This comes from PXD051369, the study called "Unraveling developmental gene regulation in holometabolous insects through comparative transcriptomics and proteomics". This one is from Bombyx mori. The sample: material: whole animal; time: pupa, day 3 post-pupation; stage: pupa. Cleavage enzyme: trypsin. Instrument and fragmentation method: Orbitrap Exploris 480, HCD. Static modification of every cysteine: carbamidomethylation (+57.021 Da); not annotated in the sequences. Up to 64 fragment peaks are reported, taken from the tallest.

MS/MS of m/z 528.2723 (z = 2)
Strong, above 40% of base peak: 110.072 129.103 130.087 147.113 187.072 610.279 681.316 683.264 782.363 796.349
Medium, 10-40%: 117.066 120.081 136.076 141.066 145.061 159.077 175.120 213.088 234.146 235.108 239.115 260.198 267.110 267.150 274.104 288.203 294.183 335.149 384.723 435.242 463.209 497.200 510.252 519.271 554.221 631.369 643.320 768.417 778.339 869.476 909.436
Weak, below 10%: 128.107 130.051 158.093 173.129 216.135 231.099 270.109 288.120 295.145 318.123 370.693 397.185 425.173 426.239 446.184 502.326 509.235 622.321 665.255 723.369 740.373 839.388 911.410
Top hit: GETHEELLK
Confidence: 99%
Other candidates: none close
Modifications: none | Elemental formula: C45H74N12O17 | Theoretical neutral mass: 1054.5295 Da | Precursor mass error: +0.5 ppm | Share of listed intensity explained: 51% | Bond coverage: 7 of 8 | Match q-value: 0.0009 | Cleavage: one end was not made by the enzyme | Residues whose order the peaks leave open: G1-E2
What each peak is:
110.072  imm H
129.103  y1-H2O
130.087  y1-NH3
147.113  y1
159.077  a2
187.072  b2
213.088  internal-ET-H2O
231.099  internal-ET
239.115  internal-TH
260.198  y2
267.110  internal-HE
270.109  b3-H2O
288.120  b3
426.239  y7-H2O++
435.242  y7++
497.200  internal-ETHE
502.326  y4
509.235  internal-HEEL
519.271  precursor-H2O++
554.221  b5
631.369  y5
665.255  b6-H2O
683.264  b6
778.339  b7-H2O
796.349  b7
869.476  y7
909.436  b8